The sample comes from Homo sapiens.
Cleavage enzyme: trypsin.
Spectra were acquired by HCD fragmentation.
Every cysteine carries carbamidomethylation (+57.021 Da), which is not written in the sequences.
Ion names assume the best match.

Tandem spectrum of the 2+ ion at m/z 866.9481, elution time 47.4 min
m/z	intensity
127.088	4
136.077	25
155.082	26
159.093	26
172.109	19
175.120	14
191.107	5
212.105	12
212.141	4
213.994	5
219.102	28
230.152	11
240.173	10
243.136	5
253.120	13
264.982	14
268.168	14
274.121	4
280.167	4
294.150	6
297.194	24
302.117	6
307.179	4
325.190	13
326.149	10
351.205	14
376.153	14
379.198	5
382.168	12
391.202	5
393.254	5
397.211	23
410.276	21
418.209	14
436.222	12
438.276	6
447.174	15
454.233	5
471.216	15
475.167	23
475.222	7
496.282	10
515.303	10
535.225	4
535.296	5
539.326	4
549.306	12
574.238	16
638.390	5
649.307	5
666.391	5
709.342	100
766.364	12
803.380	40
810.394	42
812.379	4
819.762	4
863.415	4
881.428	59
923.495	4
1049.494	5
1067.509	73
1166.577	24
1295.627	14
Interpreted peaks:
y1 +R 175.12
y4 +GGQ[Deamidated] 418.21
y7 +PGH 709.34
y8 +T 810.39
y9 +A 881.43
y10 +W 1067.51
y11 +V 1166.58
y12 +E 1295.63
b3 +LGP 268.17
b4 +G 325.19
b5 +L 438.28
b7 +EV 666.39
b9 +WA 923.50
y9-H2O 863.42
y10-H2O 1049.49
b4-H2O 307.18
b6-H2O 549.31
a3 240.17
a4 297.19
a5 410.28
a7 638.39
internal GP-CO 127.09
internal GP 155.08
internal GPG 212.11
internal LE 243.14
internal PGLE 397.21
internal PGLEV 496.28
immonium W 159.09
Candidate: LGPGLEVWATPGHGGQ[Deamidated]R (very strong, 99%)
Molecular formula: C77H117N23O23
Precursor mass error: +7.1 ppm
Explained intensity: 60%
Protein: Metallo-beta-lactamase domain-containing protein 1 (MBLAC1, A4D2B0)
Precursor neutral mass: 1731.882 Da